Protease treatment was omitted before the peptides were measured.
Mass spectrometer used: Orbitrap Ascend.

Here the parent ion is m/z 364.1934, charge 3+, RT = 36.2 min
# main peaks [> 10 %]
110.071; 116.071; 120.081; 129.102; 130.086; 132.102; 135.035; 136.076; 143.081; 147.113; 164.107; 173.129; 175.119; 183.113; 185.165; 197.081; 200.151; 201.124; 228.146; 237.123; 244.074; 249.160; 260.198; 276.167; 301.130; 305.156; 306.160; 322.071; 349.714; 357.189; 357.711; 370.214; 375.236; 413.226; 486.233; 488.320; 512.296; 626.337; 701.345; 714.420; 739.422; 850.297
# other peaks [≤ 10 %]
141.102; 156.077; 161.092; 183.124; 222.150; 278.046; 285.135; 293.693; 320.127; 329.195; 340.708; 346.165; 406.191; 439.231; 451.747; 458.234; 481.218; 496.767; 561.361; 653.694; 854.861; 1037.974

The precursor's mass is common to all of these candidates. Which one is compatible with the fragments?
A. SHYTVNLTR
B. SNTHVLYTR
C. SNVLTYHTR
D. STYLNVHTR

Option D. Counting the matched b and y ions gives 2 for A, 3 for B, 3 for C and 8 for D.

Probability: 0.99
Explained peaks: 175.119 -> y1 | 276.167 -> y2 | 413.226 -> y3 | 512.296 -> y4 | 626.337 -> y5 | 739.422 -> y6 | 370.214 -> y6++ | 451.747 -> y7++ | 305.156 -> y5-NH3++ | 161.092 -> a2 | 110.071 -> imm(H) | 136.076 -> imm(Y)
Looks chimeric with: RAEENIRSL [z=3] - 132.102 -> y1 | 228.146 -> b2 | 357.189 -> b3 | 375.236 -> y3 | 486.233 -> b4 | 488.320 -> y4